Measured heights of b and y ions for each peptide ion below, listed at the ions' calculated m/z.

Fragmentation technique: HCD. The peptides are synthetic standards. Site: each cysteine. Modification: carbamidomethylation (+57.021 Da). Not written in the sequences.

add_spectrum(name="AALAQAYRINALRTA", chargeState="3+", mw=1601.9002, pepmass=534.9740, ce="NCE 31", masses=np.array([143.081,256.166,327.203,457.780,460.288,526.298,531.325,539.312,574.830,638.860,645.368,674.378,730.920,758.452,766.439,914.553]), heights=np.array([1100,1600,400,400,100,100,300,1500,3701,7598,300,10000,4500,200,600,200]), ion=["b(2)","b(3)","b(4)","y(8)²⁺","y(4)","b(6)","y(5)","y(9)²⁺","y(10)²⁺","y(11)²⁺","y(6)","y(12)²⁺","y(13)²⁺","y(7)","y(14)²⁺","y(8)"])

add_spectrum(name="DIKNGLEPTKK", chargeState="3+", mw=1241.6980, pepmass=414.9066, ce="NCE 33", masses=np.array([147.113,229.118,237.158,275.208,321.184,357.213,376.255,471.256,473.308,507.801,528.278,602.351,641.362,772.456,886.499]), heights=np.array([5000,1000,3999,2800,200,600,1801,2200,10000,1801,3401,1300,1200,400,700]), ion=["y(1)","b(2)","y(4)²⁺","y(2)","b(6)²⁺","b(3)","y(3)","b(4)","y(4)","y(9)²⁺","b(5)","y(5)","b(6)","y(7)","y(8)"])

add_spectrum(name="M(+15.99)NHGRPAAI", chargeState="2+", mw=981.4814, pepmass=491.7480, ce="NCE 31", masses=np.array([132.102,203.139,262.086,361.209,371.229,390.682,399.145,418.230,426.201,456.166,527.330,584.352,612.267,721.410,780.357,835.453,851.394]), heights=np.array([1200,900,2100,10000,1700,2700,1500,1801,4299,400,600,8301,1500,6001,300,1000,400]), ion=["y(1)","y(2)","b(2)","y(7)²⁺","y(4)","b(7)²⁺","b(3)","y(8)²⁺","b(8)²⁺","b(4)","y(5)","y(6)","b(5)","y(7)","b(7)","y(8)","b(8)"])

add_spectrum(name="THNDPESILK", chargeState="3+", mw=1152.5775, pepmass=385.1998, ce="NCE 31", masses=np.array([147.113,234.596,239.114,260.197,343.708,353.157,373.281,460.313,468.184,565.237,589.356,694.279]), heights=np.array([4500,600,6401,4700,300,1700,600,3899,10000,800,600,400]), ion=["y(1)","b(4)²⁺","b(2)","y(2)","y(6)²⁺","b(3)","y(3)","y(4)","b(4)","b(5)","y(5)","b(6)"])

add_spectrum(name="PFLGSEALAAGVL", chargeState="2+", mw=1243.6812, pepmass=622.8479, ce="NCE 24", masses=np.array([132.102,231.170,245.128,288.192,358.213,359.229,430.266,502.266,631.309,702.346,815.430,886.467,887.483,957.504,1000.567,1014.525,1113.594]), heights=np.array([1600,1000,200,500,200,700,700,100,300,800,1700,2200,600,1500,100,10000,1300]), ion=["y(1)","y(2)","b(2)","y(3)","b(3)","y(4)","y(5)","b(5)","b(6)","b(7)","b(8)","b(9)","y(10)","b(10)","y(11)","b(11)","b(12)"])